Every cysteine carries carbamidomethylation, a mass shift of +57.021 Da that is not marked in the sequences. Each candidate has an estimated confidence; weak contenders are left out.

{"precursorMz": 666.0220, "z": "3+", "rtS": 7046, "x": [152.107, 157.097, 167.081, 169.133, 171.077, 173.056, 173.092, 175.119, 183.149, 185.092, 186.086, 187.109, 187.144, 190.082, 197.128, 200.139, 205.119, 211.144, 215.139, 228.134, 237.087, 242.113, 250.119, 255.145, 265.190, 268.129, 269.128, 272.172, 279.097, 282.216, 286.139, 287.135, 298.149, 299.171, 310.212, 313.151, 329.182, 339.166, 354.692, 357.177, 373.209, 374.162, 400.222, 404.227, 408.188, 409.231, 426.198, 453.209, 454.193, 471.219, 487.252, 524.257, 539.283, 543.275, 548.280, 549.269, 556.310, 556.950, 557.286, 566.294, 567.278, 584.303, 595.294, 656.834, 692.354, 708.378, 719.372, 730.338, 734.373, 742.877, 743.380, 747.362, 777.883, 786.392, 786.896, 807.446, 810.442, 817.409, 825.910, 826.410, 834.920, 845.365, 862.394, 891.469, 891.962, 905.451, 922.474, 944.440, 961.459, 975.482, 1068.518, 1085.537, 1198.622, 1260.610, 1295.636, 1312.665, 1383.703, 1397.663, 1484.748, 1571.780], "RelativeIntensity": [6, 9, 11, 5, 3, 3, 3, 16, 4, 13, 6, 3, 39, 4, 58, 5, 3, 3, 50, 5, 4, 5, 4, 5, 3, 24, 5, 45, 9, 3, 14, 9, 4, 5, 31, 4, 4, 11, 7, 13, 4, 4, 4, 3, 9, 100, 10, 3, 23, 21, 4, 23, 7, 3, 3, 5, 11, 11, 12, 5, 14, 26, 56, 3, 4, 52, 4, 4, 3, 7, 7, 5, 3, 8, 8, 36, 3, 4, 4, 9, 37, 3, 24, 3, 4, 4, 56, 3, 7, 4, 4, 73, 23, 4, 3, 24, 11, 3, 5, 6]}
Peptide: LTIPSTANLYDVLADHPR (confidence 99%)
PTMs: none
Elemental formula: C89H142N24O28
Mass error: +0.8 ppm
Source protein: fructose-bisphosphate aldolase (fda, Q5LS70)
Residues: 213-230
Organism: Ruegeria pomeroyi
Annotated peaks:
157.097	int(PS-CO)
167.081	int(PS-H2O)
173.092	int(TA)
175.119	y1
183.149	int(IP-CO)
185.092	int(PS)
186.086	int(AN)
187.144	a2
197.128	b2-H2O
200.139	int(NL-CO)
205.119	y3++
211.144	int(IP)
215.139	b2
228.134	int(NL)
255.145	y2-NH3
268.129	int(PST-H2O)
272.172	y2
279.097	int(YD)
286.139	int(PST)
287.135	int(TAN)
298.149	y5++
299.171	int(ANL)
310.212	b3-H2O
354.692	y6++
357.177	int(PSTA)
400.222	int(TANL)
404.227	y7++
409.231	y3
471.219	int(PSTAN)
524.257	y4
543.275	y9++
556.950	y15+++
557.286	y15+++ isotope
584.303	int(PSTANL)
595.294	y5
656.834	y11++
692.354	y12++
708.378	y6
742.877	y13++
743.380	y13++ isotope
777.883	y14-NH3++
786.392	y14++
786.896	y14++ isotope
807.446	y7
825.910	y15-H2O++
826.410	y15-NH3++
834.920	y15++
891.469	y16++
905.451	y8-NH3
922.474	y8
1068.518	y9-NH3
1085.537	y9
1198.622	y10
1295.636	y11-NH3
1312.665	y11
1383.703	y12
1484.748	y13
1571.780	y14

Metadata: The study covers Alteromonas macleodii and Ruegeria pomeroyi DSS-3. Sample details: strain: DSS-3; material: cells; medium: acetate. Digestion of the proteins employed trypsin. Which instrument? Orbitrap Fusion.